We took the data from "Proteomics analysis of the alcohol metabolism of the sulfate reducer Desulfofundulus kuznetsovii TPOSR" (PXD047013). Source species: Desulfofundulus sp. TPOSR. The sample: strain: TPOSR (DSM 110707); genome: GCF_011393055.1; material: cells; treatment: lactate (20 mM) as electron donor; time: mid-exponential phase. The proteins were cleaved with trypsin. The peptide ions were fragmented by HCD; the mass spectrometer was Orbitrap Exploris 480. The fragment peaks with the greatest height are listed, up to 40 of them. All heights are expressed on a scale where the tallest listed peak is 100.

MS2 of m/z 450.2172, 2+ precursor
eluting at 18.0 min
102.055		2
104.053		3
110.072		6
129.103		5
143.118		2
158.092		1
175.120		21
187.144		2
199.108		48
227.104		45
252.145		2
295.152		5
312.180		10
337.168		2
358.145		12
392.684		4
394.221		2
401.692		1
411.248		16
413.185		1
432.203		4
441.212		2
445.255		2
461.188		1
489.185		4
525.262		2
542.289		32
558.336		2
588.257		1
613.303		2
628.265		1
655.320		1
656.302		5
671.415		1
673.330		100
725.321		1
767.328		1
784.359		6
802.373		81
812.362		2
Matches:
- PEMMVHR (high)
Modifications: none | Chemical formula: C37H62N12O10S2 | Cleavages seen: 6 of 6 | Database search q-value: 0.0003 | From protein: Dihydroxy-acid dehydratase (ilvD, A0A6N7INU7) | Residues: 394-400 | Termini: one end was not made by the enzyme | Order not fixed by the main ion series: none
Peak annotations:
102.055		2 imm(E)
104.053		3 imm(M)
110.072		6 imm(H)
129.103		5 unassigned
143.118		2 unassigned
158.092		1 y_1-NH3
175.120		21 y_1
187.144		2 unassigned
199.108		48 a_2
227.104		45 b_2
252.145		2 unassigned
295.152		5 y_2-NH3
312.180		10 y_2
337.168		2 y_5++
358.145		12 b_3
392.684		4 y_6-H2O++
394.221		2 y_3-NH3
401.692		1 y_6++
411.248		16 y_3
413.185		1 unassigned
432.203		4 unassigned
441.212		2 parent-H2O++
445.255		2 unassigned
461.188		1 a_4
489.185		4 b_4
525.262		2 y_4-NH3
542.289		32 y_4
558.336		2 unassigned
588.257		1 b_5
613.303		2 unassigned
628.265		1 unassigned
655.320		1 unassigned
656.302		5 y_5-NH3
671.415		1 unassigned
673.330		100 y_5
725.321		1 b_6
767.328		1 unassigned
784.359		6 y_6-H2O
802.373		81 y_6
812.362		2 unassigned